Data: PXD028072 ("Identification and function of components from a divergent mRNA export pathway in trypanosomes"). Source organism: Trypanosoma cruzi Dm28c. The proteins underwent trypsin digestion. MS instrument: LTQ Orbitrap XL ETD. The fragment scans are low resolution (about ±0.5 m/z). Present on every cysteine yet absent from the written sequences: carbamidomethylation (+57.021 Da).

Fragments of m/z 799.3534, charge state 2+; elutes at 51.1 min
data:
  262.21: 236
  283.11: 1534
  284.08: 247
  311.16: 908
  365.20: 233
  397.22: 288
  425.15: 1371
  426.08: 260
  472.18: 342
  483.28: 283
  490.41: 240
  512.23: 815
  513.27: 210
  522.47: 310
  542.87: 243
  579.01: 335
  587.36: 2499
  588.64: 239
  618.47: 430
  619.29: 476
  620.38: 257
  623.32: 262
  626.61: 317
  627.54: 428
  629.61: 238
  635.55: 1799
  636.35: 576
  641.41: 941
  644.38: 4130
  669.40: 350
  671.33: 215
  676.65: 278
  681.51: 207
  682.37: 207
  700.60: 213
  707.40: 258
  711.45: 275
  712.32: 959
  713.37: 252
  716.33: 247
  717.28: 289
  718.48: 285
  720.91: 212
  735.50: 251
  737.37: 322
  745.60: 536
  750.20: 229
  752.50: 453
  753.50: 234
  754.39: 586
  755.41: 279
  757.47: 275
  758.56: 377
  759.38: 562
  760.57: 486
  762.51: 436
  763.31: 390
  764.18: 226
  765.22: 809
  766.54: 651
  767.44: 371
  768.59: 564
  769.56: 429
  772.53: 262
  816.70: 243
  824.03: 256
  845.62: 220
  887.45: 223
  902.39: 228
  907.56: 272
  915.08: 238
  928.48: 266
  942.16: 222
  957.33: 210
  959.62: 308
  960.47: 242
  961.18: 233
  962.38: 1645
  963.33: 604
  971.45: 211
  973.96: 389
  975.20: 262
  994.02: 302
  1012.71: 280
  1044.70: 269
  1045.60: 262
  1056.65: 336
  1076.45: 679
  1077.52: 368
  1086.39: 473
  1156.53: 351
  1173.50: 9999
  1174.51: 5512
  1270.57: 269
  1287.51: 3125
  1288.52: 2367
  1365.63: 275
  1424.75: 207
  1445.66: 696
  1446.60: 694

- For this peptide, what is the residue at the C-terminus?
  It is lysine (K).

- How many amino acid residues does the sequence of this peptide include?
  Residue count: 13.

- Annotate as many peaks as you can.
  365.20 y3, 512.23 y4, 641.41 y5, 712.32 y6, 962.38 y8, 1076.45 y9, 1173.50 y10, 587.36 y10^2, 1287.51 y11, 644.38 y11^2, 311.16 b2, 425.15 b3, 957.33 b8, 1086.39 b9, 623.32 y5-H2O, 1156.53 y10-NH3, 1270.57 y11-NH3, 635.55 y11-H2O^2, 619.29 b5-NH3, 283.11 a2, 397.22 a3, 426.08 b3 13C, 513.27 y4 13C, 620.38 b5-NH3 13C, 713.37 y6 13C, 963.33 y8 13C, 1077.52 y9 13C, 1174.51 y10 13C, 1288.52 y11 13C

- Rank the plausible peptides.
    YFNPNYSAEFMSK, probability 99%